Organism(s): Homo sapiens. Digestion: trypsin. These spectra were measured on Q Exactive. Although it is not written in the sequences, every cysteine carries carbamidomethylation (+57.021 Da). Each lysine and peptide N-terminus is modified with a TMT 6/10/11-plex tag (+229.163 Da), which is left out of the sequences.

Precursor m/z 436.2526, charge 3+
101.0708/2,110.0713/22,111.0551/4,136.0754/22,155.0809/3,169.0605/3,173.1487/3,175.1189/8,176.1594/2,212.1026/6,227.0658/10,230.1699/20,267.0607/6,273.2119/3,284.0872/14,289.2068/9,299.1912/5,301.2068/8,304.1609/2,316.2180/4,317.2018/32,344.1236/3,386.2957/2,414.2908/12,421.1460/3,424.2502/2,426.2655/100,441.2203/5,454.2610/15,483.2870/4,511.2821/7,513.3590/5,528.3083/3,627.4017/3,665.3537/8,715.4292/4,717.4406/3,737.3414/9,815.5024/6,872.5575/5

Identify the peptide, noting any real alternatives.
SSHLVIHER, fairly high / SHSLVIHER, very low

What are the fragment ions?
110.0713 [imm(H)]; 175.1189 [y1]; 230.1699 [tag ion]; 289.2068 [a1]; 304.1609 [y2]; 317.2018 [b1]; 441.2203 [y3]

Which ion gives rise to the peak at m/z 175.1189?
What appears at m/z 175.1189 is y1, namely the last residue (R), charge 1+.

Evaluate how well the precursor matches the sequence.
Theory gives m/z 436.2525; the error is then +0.3 ppm.